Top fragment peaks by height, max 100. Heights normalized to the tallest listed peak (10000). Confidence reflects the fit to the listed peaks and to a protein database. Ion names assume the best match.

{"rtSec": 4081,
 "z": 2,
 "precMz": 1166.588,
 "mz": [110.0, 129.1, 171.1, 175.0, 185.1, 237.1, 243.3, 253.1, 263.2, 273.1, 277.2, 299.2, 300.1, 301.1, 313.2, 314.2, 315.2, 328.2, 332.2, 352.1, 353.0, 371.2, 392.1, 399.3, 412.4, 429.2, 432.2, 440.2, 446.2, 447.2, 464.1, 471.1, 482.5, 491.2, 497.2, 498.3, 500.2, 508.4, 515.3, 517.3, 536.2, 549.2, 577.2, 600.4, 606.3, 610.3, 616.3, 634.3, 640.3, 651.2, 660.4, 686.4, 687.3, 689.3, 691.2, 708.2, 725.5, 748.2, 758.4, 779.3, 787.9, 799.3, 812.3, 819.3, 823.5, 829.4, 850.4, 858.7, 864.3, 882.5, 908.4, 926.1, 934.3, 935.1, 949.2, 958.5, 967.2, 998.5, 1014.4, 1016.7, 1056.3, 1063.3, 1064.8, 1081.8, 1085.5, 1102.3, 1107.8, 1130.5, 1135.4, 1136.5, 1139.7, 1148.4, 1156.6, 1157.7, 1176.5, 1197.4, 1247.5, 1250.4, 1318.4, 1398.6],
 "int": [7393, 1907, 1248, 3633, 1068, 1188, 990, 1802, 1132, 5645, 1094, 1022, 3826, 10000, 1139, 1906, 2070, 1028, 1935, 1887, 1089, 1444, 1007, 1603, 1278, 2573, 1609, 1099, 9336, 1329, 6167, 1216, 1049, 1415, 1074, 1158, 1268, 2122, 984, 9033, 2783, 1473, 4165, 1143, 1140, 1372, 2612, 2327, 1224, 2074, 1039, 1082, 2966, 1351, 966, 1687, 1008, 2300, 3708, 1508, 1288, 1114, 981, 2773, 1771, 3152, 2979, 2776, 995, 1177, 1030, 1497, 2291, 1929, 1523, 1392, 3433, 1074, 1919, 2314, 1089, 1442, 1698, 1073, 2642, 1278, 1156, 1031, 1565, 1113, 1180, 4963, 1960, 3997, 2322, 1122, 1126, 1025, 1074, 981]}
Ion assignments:
332.2 → y3
446.2 → y4
517.3 → y5
616.3 → y6
687.3 → y7
758.4 → y8
829.4 → y9
1014.4 → y10
1085.5 → y11
1156.6 → y12
1398.6 → y14
1016.7 → y20^2
301.1 → b2
464.1 → b3
577.2 → b4
634.3 → b5
748.2 → b6
819.3 → b7
934.3 → b8
1063.3 → b9
1176.5 → b10
1247.5 → b11
129.1 → y1-18
429.2 → y4-17
500.2 → y5-17
273.1 → a2
549.2 → a4
606.3 → a5
1148.4 → a10
1157.7 → prec-18^2
447.2 → y4 13C
Assignment: HYYLGNADEIAAK(cam)AAAVANQGK - good, 90%
Modifications: carbamidomethylation on K13 | Monoisotopic mass: 2331.1608 Da | Precursor neutral mass: 2331.161 Da

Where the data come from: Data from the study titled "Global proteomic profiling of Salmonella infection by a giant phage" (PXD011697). The sample analysed here came from Salmonella phage SPN3US. Conditions of this sample: material: cells; medium: M9CA medium with glucose. The enzyme used for digestion was trypsin. Instrument = Orbitrap Fusion Lumos. MS2 resolution: low (0.5 m/z tolerance).